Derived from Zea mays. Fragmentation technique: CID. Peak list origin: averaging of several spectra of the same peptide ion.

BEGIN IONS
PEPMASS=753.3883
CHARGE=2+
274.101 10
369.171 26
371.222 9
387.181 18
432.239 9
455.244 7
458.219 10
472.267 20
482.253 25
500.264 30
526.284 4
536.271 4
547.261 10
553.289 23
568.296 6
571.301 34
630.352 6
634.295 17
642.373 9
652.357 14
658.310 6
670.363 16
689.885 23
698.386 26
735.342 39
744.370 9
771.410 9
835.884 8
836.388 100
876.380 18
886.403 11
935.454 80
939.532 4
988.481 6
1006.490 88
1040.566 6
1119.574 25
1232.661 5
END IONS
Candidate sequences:
#1 EGSLLAVTTSDN[Deamidated]GIK | 99%
Modified residues: deamidation on N12
Calculated monoisotopic mass: 1504.7621 Da
Backbone bonds with an ion: 9 of 14
Order not fixed by the main ion series: E1-S3, N12-K15
Fragment ions: b3+ = 274.101; b4-H2O+ = 369.171; internal-GSLL = 371.222; b4+ = 387.181; y4+ = 432.239; a5+ = 472.267; b5-H2O+ = 482.253; b5+ = 500.264; y5+ = 547.261; b6-H2O+ = 553.289; b6+ = 571.301; y6+ = 634.295; a7+ = 642.373; b7-H2O+ = 652.357; b7+ = 670.363; y7+ = 735.342; precursor-H2O++ = 744.370; b8+ = 771.410; y8+ = 836.388; y9+ = 935.454; y10-H2O+ = 988.481; y10+ = 1006.490; y11+ = 1119.574; y12+ = 1232.661